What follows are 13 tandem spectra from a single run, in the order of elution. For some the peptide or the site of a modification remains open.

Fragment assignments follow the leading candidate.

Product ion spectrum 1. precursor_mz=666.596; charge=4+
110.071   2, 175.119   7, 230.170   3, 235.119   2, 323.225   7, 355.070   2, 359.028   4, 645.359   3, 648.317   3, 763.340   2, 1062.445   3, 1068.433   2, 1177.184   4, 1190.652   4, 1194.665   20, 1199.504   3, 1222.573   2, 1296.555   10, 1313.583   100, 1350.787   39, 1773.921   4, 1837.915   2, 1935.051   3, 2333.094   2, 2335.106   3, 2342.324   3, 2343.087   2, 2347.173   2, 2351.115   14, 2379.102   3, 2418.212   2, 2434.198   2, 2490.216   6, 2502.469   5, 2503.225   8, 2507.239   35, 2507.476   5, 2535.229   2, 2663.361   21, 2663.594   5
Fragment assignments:
ion	m/z
y1	175.119
y6	648.317
y7	763.340
y11	1313.583
b6	1350.787
b14	2347.173
b15	2418.212
y9-NH3	1062.445
y10-NH3	1199.504
y11-NH3	1296.555
prec	2663.361
int(PH)	235.119
immonium H	110.071
Candidate sequences:
1. (+304.21)-QQELK(+304.21)DPHC(+57.02)RDEMAAAR (prob. 0.90)
Bond coverage: 6 of 16

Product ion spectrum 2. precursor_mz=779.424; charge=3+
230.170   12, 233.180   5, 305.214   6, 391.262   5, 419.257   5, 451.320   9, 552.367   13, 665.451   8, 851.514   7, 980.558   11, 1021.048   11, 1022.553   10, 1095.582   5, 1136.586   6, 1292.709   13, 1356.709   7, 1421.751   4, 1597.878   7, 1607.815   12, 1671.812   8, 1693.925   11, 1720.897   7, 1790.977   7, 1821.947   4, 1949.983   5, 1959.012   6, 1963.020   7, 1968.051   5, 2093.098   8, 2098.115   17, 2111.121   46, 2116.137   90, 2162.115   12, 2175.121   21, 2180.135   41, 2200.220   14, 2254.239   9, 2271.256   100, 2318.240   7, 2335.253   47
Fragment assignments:
ion	m/z
y1	451.320
y2	552.367
y3	665.451
y5	851.514
y6	980.558
y7	1095.582
b1	419.257
b6	1356.709
b9	1671.812
b6-CH4SO	1292.709
b7-CH4SO	1421.751
b9-CH4SO	1607.815
b10-CH4SO	1720.897
b11-CH4SO	1821.947
a1	391.262
tag ion	305.214
Candidate sequences:
1. (+304.21)-NM(+15.99)NK(+304.21)EDEGEITK(+304.21) (prob. 0.90)
Bond coverage: 7 of 11

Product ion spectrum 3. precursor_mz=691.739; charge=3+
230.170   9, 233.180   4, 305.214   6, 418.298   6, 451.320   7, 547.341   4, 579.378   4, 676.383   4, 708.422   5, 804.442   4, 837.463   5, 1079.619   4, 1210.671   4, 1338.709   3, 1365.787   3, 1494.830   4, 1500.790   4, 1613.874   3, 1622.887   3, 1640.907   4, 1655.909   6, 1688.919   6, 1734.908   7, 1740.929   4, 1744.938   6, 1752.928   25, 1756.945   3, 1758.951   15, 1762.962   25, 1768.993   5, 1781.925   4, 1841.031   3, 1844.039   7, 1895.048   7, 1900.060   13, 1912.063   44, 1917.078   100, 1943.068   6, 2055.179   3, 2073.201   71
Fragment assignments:
ion	m/z
y1	451.320
y2	579.378
y3	708.422
y4	837.463
y8	1655.909
b1	418.298
b2	547.341
b3	676.383
b4	804.442
b6	1365.787
b7	1494.830
b8	1622.887
prec	2073.201
tag ion	305.214
Candidate sequences:
1. (+304.21)-IEEQK(+304.21)EEQK(+304.21) (prob. 0.90)
Bond coverage: 8 of 8

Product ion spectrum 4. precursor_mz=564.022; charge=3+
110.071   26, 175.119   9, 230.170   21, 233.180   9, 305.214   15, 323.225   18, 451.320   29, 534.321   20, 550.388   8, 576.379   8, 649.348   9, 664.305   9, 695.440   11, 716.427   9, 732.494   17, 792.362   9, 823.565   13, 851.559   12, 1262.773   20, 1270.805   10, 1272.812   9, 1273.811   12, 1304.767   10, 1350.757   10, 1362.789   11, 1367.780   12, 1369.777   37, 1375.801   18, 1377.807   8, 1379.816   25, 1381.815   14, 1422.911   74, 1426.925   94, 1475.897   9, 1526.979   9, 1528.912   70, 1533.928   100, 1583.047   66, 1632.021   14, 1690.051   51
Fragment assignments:
ion	m/z
y1	451.320
y3	695.440
b2	851.559
a2	823.565
prec	1690.051
tag ion	305.214
Candidate sequences:
1. (+304.21)-K(+304.21)NSGLMK(+304.21) (prob. 0.90)
Bond coverage: 3 of 6; Organism: Rattus norvegicus

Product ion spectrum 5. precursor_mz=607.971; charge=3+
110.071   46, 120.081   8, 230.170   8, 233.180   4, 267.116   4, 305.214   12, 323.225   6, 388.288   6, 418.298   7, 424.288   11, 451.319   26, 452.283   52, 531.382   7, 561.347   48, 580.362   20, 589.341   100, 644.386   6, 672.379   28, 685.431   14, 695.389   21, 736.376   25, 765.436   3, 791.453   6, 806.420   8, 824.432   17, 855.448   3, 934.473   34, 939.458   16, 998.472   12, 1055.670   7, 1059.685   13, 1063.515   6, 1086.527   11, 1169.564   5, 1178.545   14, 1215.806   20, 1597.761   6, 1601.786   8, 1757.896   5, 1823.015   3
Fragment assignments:
ion	m/z
y1	451.319
y2	580.362
y3	695.389
y4	824.432
y5	939.458
y6	1086.527
b1	452.283
b2	589.341
b3	736.376
b5	998.472
y4-H2O	806.420
y7-CH4SO	1169.564
b3-CH4SO	672.379
b5-CH4SO	934.473
b6-CH4SO	1063.515
b7-CH4SO	1178.545
a1	424.288
a2	561.347
immonium H	110.071
immonium F	120.081
tag ion	305.214
Candidate sequences:
1. (+304.21)-FHM(+15.99)FDEDEK(+304.21) (prob. 0.99)
Bond coverage: 8 of 8; Organism: Rattus norvegicus

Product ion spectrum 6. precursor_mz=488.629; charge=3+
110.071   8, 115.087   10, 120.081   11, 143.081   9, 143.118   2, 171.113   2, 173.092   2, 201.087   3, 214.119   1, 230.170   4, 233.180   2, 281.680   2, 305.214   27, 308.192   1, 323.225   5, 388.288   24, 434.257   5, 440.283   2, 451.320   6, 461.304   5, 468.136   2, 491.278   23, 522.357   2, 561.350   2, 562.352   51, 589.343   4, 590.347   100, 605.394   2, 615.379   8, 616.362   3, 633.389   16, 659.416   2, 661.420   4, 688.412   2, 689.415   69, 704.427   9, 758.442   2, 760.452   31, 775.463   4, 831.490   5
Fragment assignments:
ion	m/z
y1	451.320
b3	562.352
b4	659.416
y2-H2O++	281.680
tag ion	305.214
Candidate sequences:
1. (+304.21)-SAVPPQEK(+304.21) (prob. 0.90)
Bond coverage: 3 of 7; Organism: Rattus norvegicus

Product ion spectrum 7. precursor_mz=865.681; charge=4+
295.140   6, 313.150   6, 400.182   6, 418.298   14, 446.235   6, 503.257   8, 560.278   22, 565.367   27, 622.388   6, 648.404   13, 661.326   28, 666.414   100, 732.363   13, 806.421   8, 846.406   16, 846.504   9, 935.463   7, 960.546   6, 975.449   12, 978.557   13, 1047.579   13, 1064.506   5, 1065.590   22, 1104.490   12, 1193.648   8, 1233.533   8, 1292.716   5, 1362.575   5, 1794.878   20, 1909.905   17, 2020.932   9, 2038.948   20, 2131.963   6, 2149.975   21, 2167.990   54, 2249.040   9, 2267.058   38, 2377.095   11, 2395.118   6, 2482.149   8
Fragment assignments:
ion	m/z
y4	446.235
y5	503.257
y6	560.278
y7	661.326
y8	732.363
y9	846.406
y10	975.449
y11	1104.490
y12	1233.533
y13	1362.575
y14	1794.878
y15	1909.905
y16	2038.948
y17	2167.990
y18	2267.058
y19	2395.118
y20	2482.149
b1	418.298
b2	565.367
b3	666.414
b6	978.557
b7	1065.590
b8	1193.648
b9	1292.716
y16-H2O	2020.932
y17-H2O	2149.975
y18-H2O	2249.040
y19-H2O	2377.095
b3-H2O	648.404
b5-H2O	846.504
b6-H2O	960.546
b7-H2O	1047.579
int(PTN-H2O)	295.140
int(PTN)	313.150
int(PTNS)	400.182
int(EEDK(+304.21))	806.421
Candidate sequences:
1. (+304.21)-LFTPTNSQVEEDK(+304.21)EEEENATGGPSSR (prob. 0.99)
Bond coverage: 20 of 25; Organism: Rattus norvegicus

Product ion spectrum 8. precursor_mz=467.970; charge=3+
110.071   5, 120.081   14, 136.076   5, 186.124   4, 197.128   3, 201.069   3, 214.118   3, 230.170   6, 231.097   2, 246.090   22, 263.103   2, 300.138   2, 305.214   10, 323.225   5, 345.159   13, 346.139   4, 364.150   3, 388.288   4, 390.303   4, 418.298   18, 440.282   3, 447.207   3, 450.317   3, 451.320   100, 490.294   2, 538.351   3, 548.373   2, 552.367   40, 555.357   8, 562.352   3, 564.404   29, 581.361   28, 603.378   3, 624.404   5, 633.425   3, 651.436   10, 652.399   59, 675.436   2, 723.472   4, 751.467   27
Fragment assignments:
ion	m/z
y1	451.320
y2	552.367
y3	651.436
b1	418.298
b2	581.361
b3	652.399
b4	751.467
y3-H2O	633.425
a1	390.303
a3	624.404
a4	723.472
immonium Y	136.076
tag ion	305.214
Candidate sequences:
1. (+304.21)-LYAVVTK(+304.21) (prob. 0.99)
Bond coverage: 6 of 6; Organism: Rattus norvegicus

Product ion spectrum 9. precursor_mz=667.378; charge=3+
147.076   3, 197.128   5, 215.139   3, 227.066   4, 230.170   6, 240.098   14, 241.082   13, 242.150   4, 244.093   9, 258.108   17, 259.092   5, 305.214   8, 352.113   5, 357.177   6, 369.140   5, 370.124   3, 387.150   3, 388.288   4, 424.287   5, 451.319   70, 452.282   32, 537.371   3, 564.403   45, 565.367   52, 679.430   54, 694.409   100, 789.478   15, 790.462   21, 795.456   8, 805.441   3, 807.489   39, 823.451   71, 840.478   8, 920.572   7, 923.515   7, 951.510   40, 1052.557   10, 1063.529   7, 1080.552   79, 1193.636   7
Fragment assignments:
ion	m/z
y1	451.319
y2	564.403
y3	679.430
y4	807.489
y5	920.572
b1	452.282
b2	565.367
b3	694.409
b4	823.451
b5	951.510
b6	1080.552
b7	1193.636
y4-H2O	789.478
y4-NH3	790.462
b4-H2O	805.441
b6-NH3	1063.529
a1	424.287
a2	537.371
a4	795.456
a5	923.515
a6	1052.557
int(EQ-H2O)	240.098
int(EE-H2O)	241.082
int(IQ)	242.150
int(QD)	244.093
int(EQ)	258.108
int(EE)	259.092
int(IQD)	357.177
int(EEQ-H2O)	369.140
int(EEQ)	387.150
tag ion	305.214
Candidate sequences:
1. (+304.21)-FLEEQEIQDLK(+304.21) (prob. 0.99)
Bond coverage: 10 of 10; Organism: Rattus norvegicus

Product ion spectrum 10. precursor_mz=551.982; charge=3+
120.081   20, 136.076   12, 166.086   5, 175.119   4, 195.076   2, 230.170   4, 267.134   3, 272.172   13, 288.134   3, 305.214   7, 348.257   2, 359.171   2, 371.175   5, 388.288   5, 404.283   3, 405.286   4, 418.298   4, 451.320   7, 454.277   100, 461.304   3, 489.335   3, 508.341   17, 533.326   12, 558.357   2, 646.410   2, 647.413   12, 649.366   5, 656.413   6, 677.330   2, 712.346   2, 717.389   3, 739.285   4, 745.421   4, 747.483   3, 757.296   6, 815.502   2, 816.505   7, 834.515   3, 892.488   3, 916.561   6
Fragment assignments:
ion	m/z
y1	175.119
y6	745.421
y7	892.488
b1	418.298
b2	489.335
b3	649.366
immonium F	120.081
tag ion	305.214
Candidate sequences:
1. (+304.21)-IAC(+57.02)IFSIQLER (prob. 0.90)
Bond coverage: 6 of 10

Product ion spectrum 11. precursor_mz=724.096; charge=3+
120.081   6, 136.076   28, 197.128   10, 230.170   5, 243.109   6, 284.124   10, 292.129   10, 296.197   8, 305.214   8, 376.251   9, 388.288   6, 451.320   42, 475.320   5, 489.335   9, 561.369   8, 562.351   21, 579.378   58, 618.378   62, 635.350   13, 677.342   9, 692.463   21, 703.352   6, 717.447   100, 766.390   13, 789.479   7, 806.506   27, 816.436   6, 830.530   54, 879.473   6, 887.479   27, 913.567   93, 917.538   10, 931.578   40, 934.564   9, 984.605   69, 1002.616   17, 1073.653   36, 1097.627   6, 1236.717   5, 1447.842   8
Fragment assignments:
ion	m/z
y1	451.320
y2	579.378
y3	692.463
y4	806.506
y5	934.564
y6	1097.627
b1	376.251
b2	489.335
b3	618.378
b4	717.447
b5	830.530
b6	931.578
b7	1002.616
b8	1073.653
b9	1236.717
y2-H2O	561.369
y2-NH3	562.351
y4-NH3	789.479
y5-NH3	917.538
b6-H2O	913.567
b7-H2O	984.605
int(QN)	243.109
int(YQ)	292.129
immonium Y	136.076
tag ion	305.214
Candidate sequences:
1. (+304.21)-ALEVLTAAYQNIQK(+304.21) (prob. 0.99)
Bond coverage: 13 of 13
Probable co-eluting peptide: (+304.21)-AVC(+57.02)MLSNTTAIAEAWAR, charge 3, m/z 723.71; its peaks: b2 475.320, b3 635.350, y6 703.352, b4 766.390, y7 816.436, b5 879.473, y8 887.479

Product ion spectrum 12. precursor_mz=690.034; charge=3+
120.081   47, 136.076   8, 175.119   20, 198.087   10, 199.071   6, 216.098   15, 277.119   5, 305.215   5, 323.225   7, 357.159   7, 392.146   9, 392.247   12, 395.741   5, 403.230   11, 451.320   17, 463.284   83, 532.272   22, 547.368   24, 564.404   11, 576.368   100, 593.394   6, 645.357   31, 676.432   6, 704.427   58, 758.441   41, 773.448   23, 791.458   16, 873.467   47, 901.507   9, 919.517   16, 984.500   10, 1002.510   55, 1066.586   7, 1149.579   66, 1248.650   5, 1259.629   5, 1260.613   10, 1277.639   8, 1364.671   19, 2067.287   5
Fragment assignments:
ion	m/z
y1	175.119
y3	403.230
y4	532.272
y5	645.357
y6	758.441
y7	873.467
y8	1002.510
y9	1149.579
y10	1277.639
y11	1364.671
b1	392.247
b2	463.284
b3	576.368
b4	704.427
b5	791.458
b6	919.517
b7	1066.586
y8-H2O	984.500
y10-H2O	1259.629
y10-NH3	1260.613
b5-H2O	773.448
b6-H2O	901.507
a4	676.432
int(QS-H2O)	198.087
int(QS)	216.098
int(FE)	277.119
int(FED)	392.146
immonium F	120.081
tag ion	305.215
Candidate sequences:
1. (+304.21)-SALQSQFEDLLEEVR (prob. 0.99)
Bond coverage: 13 of 14

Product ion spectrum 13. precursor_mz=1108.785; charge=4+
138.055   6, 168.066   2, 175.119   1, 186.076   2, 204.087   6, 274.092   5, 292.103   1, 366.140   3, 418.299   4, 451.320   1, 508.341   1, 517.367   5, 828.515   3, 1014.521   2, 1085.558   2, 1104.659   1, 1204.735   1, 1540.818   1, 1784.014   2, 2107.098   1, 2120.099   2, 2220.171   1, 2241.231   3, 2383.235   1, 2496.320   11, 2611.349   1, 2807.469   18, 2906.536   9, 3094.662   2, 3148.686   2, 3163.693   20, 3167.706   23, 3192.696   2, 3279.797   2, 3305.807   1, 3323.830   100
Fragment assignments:
ion	m/z
y1	451.320
y2	508.341
b6	1014.521
b7	1085.558
Candidate sequences:
1. (+304.21)-GYDNLFAMEIDPSLGVAELPDEFFEEDNMLSMGK(+304.21) (prob. 0.60)

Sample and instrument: This one is from Rattus norvegicus. Enzyme used for proteolysis: trypsin. Analysis was carried out on Q Exactive HF.